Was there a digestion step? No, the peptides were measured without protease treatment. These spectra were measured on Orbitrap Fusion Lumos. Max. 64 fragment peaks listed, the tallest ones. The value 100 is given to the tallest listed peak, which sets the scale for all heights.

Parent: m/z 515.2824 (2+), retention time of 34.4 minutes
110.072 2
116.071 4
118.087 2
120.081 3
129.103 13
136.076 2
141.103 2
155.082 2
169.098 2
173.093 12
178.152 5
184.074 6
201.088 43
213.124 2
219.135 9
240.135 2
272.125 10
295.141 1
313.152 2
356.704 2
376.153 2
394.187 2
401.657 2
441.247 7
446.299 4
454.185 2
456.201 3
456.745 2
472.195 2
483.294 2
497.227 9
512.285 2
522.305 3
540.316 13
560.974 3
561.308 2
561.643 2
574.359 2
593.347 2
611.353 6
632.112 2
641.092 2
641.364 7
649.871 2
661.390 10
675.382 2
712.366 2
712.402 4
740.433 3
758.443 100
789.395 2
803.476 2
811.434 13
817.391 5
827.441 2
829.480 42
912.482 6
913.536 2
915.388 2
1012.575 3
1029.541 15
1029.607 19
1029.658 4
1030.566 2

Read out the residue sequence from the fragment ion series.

Neutral precursor mass: 1028.550 Da, from m/z 515.2824 at charge 2+.

We read the y series from the C-terminus, starting from water plus a proton (19.018):
y1 118.087: +99.069 = V
y2 219.135: +101.048 = T
y4 446.299: +227.164 = a gap (could be K + V, in either order)
y5 574.359: +128.060 = Q
y6 661.390: +87.031 = S
y7 758.443: +97.053 = P
y8 829.480: +71.037 = A
Delta mass, final y ion to intact peptide (MH+): 200.08 = a gap (could be A + E, or C + P, in either order)

Take a proton (1.007) as the start and read the b series from the N-terminus:
b2 201.088: +200.081 = a gap (could be A + E, or C + P, in either order)
b3 272.125: +71.037 = A
b? 712.366: +440.241 = an unassigned stretch
b? 811.434: +99.068 = V
b? 912.482: +101.048 = T
MH+ - H2O - last b ion: 99.06 = V

b 712.366 plus y 446.299 differs from the neutral mass plus two protons by 128.10 = K

The steps fix (200.081 Da)APSQKVTV, where a mass stands for residues that they leave open.

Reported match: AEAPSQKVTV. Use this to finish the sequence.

AE weighs 200.080, for the gap of 200.081.
Peptide mass: 1028.550 Da (calculated).

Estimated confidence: confident
Ions assigned:
y1+ 118.087
int(AP-CO) 141.103
int(AP) 169.098
a2+ 173.093
b2+ 201.088
y2+ 219.135
b3+ 272.125
int(PSQ-H2O) 295.141
int(PSQ) 313.152
int(PSQK) 441.247
y4+ 446.299
b9++ 456.745
int(PSQKV) 540.316
y5+ 574.359
int(PSQKVT) 641.364
y6+ 661.390
b7+ 712.366
y7-H2O+ 740.433
y7+ 758.443
b8+ 811.434
y8+ 829.480
b9+ 912.482